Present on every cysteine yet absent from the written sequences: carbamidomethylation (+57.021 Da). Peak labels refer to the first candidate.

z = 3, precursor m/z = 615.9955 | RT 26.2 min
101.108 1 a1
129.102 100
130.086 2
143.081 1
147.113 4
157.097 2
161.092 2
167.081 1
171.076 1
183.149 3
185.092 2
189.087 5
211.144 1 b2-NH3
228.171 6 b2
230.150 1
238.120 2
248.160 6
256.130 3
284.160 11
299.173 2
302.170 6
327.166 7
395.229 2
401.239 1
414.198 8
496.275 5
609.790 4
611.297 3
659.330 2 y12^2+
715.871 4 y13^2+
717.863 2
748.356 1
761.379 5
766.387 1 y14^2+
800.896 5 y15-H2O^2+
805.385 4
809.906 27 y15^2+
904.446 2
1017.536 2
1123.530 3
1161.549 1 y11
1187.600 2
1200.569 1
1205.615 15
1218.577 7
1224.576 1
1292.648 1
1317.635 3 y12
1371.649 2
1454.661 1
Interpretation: KVSTLRESSAM[+15.9949]ASPLPR
Est. probability: 90%
PTMs: oxidation on M11
Elemental formula: C77H136N24O26S
Theoretical neutral mass: 1844.9778 Da
Backbone bonds with an ion: 5 of 16
Source protein: 182 kDa tankyrase-1-binding protein (TNKS1BP1, Q9C0C2)
Residues: 2-18
Taxon: Homo sapiens
Observed mass: 1844.965 Da

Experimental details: Sample organism: Homo sapiens. Digest: trypsin. Tandem mass spectra were obtained on Q Exactive by means of HCD fragmentation.